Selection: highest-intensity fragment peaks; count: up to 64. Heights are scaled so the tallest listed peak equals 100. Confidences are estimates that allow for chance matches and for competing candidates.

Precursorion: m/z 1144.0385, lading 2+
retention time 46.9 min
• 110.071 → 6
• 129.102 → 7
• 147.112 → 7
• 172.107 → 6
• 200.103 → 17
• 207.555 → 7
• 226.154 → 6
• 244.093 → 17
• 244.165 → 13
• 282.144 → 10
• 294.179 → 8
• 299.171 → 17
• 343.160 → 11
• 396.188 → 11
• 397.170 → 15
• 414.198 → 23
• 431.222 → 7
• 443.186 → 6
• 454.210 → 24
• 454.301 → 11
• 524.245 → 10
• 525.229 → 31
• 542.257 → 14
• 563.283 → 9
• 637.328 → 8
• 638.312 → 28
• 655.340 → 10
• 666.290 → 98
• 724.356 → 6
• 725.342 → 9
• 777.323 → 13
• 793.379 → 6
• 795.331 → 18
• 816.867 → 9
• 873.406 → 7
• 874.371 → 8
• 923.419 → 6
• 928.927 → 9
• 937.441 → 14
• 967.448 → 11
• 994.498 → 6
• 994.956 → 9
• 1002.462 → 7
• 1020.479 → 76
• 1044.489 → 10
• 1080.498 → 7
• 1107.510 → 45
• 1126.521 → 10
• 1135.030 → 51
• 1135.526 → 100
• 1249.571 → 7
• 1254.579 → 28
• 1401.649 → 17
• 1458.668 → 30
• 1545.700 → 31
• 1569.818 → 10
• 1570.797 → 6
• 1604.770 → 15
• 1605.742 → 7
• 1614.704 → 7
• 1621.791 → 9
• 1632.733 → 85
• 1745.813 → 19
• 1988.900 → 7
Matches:
1. QAVDQISSGFFSPKEPDC(cam)FK	0.99
Theoretical neutral mass: 2286.0627 Da; Explained intensity: 87%; Backbone bonds with an ion: 17 of 19; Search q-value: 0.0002; Protein's organism: Homo sapiens; Residues whose order the peaks leave open: Q1-A2, P16-D17
Marked peaks:
- y1 +K, 147.112
- y2 +F, 294.179
- y3 +C(cam), 454.210
- y5 +PD, 666.290
- y6 +E, 795.331
- y7 +K, 923.419
- y8 +P, 1020.479
- y9 +S, 1107.510
- y10 +F, 1254.579
- y11 +F, 1401.649
- y12 +G, 1458.668
- y13 +S, 1545.700
- y14 +S, 1632.733
- y14(2+), 816.867
- y15 +I, 1745.813
- y15(2+), 873.406
- y16(2+) +Q, 937.441
- y17 +D, 1988.900
- y17(2+), 994.956
- y18(2+) +V, 1044.489
- b2 +QA, 200.103
- b3 +V, 299.171
- b4 +D, 414.198
- b5 +Q, 542.257
- b6 +I, 655.340
- b15, 1621.791
- y1-H2O, 129.102
- y6-H2O, 777.323
- y8-H2O, 1002.462
- y16-NH3(2+), 928.927
- b3-NH3, 282.144
- b4-H2O, 396.188
- b4-NH3, 397.170
- b5-H2O, 524.245
- b5-NH3, 525.229
- b6-H2O, 637.328
- b6-NH3, 638.312
- b7-H2O, 724.356
- b7-NH3, 725.342
- b12-H2O, 1249.571
- a2, 172.107
- prec-H2O(2+), 1135.030
- prec-NH3(2+), 1135.526
- int(PK), 226.154
- int(DQ), 244.093
- int(VDQ), 343.160

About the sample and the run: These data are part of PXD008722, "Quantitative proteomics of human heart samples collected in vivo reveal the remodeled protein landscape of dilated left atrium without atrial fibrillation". Material from Homo sapiens was analysed. Conditions of this sample: material: right atrium biopsy; clinical group: mitral valve regurgitation; fraction: 8. The proteins were cleaved with trypsin. The instrument in this experiment was Q Exactive; ions were fragmented by HCD.